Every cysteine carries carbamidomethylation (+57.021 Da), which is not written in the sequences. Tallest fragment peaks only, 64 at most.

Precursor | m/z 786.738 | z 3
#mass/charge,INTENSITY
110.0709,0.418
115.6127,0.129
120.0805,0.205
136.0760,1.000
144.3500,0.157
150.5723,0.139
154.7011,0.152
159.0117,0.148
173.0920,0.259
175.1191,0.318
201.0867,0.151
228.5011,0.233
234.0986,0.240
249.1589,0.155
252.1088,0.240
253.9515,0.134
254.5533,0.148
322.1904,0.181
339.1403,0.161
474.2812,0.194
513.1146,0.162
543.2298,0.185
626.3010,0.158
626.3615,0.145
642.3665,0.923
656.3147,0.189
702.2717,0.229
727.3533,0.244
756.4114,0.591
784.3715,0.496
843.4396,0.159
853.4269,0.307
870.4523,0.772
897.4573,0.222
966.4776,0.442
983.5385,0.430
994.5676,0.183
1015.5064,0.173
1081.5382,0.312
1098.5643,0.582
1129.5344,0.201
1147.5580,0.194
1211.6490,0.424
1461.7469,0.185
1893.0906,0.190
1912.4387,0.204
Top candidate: GGHSGFLAGLSYLDLNNPAGNKR 0.99
Modifications: none
Calculated mass: 2357.1876 Da
Matched intensity: 74%
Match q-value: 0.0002
Neutral mass: 2357.192 Da
Order taken from the database: G1-H3, G5-F6, S11-Y12, P18-A19, G20-K22
Fragment matches: 110.07: immonium H | 120.08: immonium F | 136.08: immonium Y | 175.12: y1 | 234.10: b3-H2O | 252.11: b3 | 339.14: b4 | 474.28: y4 | 543.23: b6 | 642.37: y6 | 656.31: b7 | 727.35: b8 | 756.41: y7 | 784.37: b9 | 843.44: y16-NH3++ | 853.43: y8-NH3 | 870.45: y8 | 897.46: b10 | 966.48: b11-H2O | 983.54: y9 | 1081.54: y10-NH3 | 1098.56: y10 | 1129.53: b12-H2O | 1147.56: b12 | 1211.65: y11 | 1461.75: y13

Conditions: Proteins were digested with trypsin. Mass spectrometer used: Q Exactive.